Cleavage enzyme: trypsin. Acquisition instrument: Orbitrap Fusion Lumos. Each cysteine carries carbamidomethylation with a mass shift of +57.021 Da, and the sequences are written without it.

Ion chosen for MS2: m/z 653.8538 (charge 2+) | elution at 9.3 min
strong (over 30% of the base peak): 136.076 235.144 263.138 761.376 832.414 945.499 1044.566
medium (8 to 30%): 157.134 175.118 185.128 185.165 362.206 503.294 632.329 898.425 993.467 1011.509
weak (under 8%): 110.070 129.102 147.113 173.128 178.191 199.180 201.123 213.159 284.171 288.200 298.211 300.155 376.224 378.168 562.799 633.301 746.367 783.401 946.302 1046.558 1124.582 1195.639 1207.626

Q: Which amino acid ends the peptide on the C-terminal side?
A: Residue: arginine (R).

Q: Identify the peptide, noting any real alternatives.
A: VYVIAEESQLR
How sure: confident
Runners-up: -

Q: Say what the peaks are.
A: 136.076 immonium Y, 157.134 int(IA-CO), 175.118 y1, 185.128 int(IA), 185.165 int(VI-CO), 213.159 int(VI), 235.144 a2, 263.138 b2, 288.200 y2, 362.206 b3, 376.224 int(YVI), 503.294 y4, 632.329 y5, 761.376 y6, 832.414 y7, 945.499 y8, 1044.566 y9, 1207.626 y10

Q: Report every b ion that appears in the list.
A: b2 and b3.

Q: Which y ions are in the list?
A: y1, y2, y4, y5, y6, y7, y8, y9 and y10.

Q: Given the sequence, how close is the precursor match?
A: Since the calculated m/z is 653.8537, the error works out to +0.1 ppm.

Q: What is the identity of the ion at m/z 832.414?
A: Ion y7 is the peak at m/z 832.414: the last 7 residues (AEESQLR), charge 1+.